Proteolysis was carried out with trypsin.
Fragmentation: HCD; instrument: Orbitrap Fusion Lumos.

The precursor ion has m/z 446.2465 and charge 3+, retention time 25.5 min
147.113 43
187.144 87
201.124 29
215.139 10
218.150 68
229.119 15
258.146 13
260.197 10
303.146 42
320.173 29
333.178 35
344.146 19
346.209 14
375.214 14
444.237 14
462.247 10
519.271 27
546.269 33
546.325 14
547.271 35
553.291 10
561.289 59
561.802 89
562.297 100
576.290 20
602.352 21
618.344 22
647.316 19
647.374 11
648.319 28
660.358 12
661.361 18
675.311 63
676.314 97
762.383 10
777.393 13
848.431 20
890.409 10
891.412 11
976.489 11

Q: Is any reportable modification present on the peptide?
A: No modifications to list.

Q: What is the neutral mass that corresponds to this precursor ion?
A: The value is 1335.718 Da, the product of (m/z − 1.00728) and 3.

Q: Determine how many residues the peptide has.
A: The peptide is 12 residues long.

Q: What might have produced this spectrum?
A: TLTRSMTSLAQK
Assignment confidence: 99%

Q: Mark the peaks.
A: 561.802: y10²⁺ | 187.144: a2 | 147.113: y1 | 618.344: y11²⁺ | 346.209: y3 | 546.325: y5 | 258.146: y2-NH3 | 647.374: y6 | 553.291: y10-NH3²⁺ | 215.139: b2
Probable second peptide in the scan: RFASGGC[Carbamidomethyl]DNLIK, charge 3, m/z 446.56; its peaks: 260.197: y2 | 375.214: b3 | 462.247: b4 | 519.271: b5 | 576.290: b6 | 602.352: y5 | 762.383: y6